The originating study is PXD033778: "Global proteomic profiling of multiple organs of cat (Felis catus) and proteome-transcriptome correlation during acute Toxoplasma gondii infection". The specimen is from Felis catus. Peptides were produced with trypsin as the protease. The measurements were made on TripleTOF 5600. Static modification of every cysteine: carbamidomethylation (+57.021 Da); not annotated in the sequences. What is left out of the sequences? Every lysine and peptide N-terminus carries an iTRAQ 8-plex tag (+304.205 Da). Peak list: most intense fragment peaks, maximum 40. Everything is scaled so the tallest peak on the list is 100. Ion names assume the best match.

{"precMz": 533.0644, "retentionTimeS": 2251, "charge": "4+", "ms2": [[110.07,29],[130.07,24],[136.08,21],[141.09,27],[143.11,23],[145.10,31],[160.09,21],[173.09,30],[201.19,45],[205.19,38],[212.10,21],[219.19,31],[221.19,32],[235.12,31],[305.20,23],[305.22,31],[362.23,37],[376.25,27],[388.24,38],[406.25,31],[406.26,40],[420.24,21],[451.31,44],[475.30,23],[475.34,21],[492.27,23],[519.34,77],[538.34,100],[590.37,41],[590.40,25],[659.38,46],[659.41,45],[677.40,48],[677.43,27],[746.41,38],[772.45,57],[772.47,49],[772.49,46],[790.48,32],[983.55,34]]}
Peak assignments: 451.31 is y1 +K; 538.34 is y2 +S; 772.47 is y4 +PH; 983.55 is y6 +PN; 492.27 is y6²⁺; 406.26 is b1 +T; 519.34 is b2 +I; 590.37 is b3 +A; 677.40 is b4 +S; 790.48 is b5 +L; 659.41 is b4-H2O; 772.49 is b5-H2O; 110.07 is Imm-H
Best match: TIASLLTAAPNPHSK [confident]
Modified residues: only the fixed ones
Molecular formula: C81[13C]14H161N25[15N]2O27
Monoisotopic mass: 2128.2466 Da
Error: -8.5 ppm
Intensity explained: 42%
Bonds covered: 9 of 14
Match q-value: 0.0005
Precursor neutral mass: 2128.228 Da
Order taken from the database: L6-A9, P10-N11, P12-H13